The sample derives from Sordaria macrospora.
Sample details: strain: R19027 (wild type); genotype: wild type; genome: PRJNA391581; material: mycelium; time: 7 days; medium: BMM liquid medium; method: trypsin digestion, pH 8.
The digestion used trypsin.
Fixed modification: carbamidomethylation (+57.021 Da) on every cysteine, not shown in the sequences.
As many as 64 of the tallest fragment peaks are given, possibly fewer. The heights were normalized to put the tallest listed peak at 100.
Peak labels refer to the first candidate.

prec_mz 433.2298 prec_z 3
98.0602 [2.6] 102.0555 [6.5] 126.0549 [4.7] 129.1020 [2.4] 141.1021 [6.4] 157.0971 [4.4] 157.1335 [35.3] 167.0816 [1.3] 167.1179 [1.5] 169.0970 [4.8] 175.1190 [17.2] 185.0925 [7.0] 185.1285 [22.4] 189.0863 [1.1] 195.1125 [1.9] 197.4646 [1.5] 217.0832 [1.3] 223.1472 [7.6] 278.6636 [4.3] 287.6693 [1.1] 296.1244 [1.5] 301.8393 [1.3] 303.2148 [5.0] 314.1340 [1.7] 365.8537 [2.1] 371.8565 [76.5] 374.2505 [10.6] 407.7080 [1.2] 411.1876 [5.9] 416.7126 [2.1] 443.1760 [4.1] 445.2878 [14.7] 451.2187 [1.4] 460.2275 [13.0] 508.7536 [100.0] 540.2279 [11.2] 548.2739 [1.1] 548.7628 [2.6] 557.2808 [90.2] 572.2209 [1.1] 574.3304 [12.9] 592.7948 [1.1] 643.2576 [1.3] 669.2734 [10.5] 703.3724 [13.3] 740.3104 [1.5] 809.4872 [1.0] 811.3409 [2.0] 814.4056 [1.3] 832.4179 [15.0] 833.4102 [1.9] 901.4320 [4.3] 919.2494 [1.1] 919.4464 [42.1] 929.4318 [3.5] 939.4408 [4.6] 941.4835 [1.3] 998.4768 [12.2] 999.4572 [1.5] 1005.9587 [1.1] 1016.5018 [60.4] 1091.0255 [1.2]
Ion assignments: 175.12 y1, 303.21 y2, 374.25 y3, 445.29 y4, 223.15 y4^2, 574.33 y5, 287.67 y5^2, 703.37 y6, 832.42 y7, 416.71 y7^2, 919.45 y8, 460.23 y8^2, 1016.50 y9, 508.75 y9^2, 557.28 y10^2, 371.86 y10^3, 592.79 y11^2, 185.13 b2, 278.66 y5-H2O^2, 814.41 y7-H2O, 407.71 y7-H2O^2, 901.43 y8-H2O, 451.22 y8-H2O^2, 548.27 y10-H2O^2, 548.76 y10-NH3^2, 167.12 b2-H2O, 157.13 a2, 141.10 internal-AP-CO, 157.10 internal-PS-CO, 167.08 internal-PS-H2O, 169.10 internal-AP, 185.09 internal-PS, 189.09 internal-SE-CO, 195.11 internal-PP, 217.08 internal-SE, 296.12 internal-PSE-H2O, 314.13 internal-PSE, 411.19 internal-PPSE, 443.18 internal-PSEE, 540.23 internal-PPSEE, 572.22 internal-PSEEE, 643.26 internal-PSEEEA, 669.27 internal-PPSEEE, 102.06 imm E
Plausible peptides: {"IAPPSEEEAAKR": "very strong"}
Precursor error: +0.1 ppm; Share of listed intensity explained: 93%; Bonds covered: 11 of 11; Residues the ladder does not order: none